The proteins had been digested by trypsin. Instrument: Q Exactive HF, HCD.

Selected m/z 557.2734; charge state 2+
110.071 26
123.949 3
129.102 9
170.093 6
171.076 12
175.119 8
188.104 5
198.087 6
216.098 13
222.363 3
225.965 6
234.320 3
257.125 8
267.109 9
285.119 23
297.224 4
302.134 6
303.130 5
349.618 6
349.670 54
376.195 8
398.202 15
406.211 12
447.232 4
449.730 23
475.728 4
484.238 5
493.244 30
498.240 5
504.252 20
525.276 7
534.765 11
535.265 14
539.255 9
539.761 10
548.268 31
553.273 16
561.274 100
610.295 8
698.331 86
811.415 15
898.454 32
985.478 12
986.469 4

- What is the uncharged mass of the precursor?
  Applying (m/z − 1.00728) × 2 yields 1112.532 Da.

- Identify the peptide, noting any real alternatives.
  [+57.0215]-ASSLHGGAGGSR
Estimated confidence: 90%

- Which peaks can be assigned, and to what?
  y1+ = 175.12, y4+ = 376.20, y5+ = 447.23, y6+ = 504.25, y7+ = 561.27, y8+ = 698.33, y8++ = 349.67, y9+ = 811.42, y9++ = 406.21, y10+ = 898.45, y10++ = 449.73, y11+ = 985.48, y11++ = 493.24, b2+ = 216.10, b3+ = 303.13, b5+ = 553.27, b6+ = 610.30, y11-H2O++ = 484.24, b2-H2O+ = 198.09, b3-H2O+ = 285.12, b4-H2O+ = 398.20, b5-H2O+ = 535.27, a2+ = 188.10, a5+ = 525.28, parent-H2O++ = 548.27, immonium H = 110.07

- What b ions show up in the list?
  b2, b3, b5 and b6.

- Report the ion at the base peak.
  m/z: 561.274 | Ion: y7+ | Description: the last 7 residues (GGAGGSR), charge 1+

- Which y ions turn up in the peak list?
  y1, y4, y5, y6, y7, y8, y9, y10 and y11.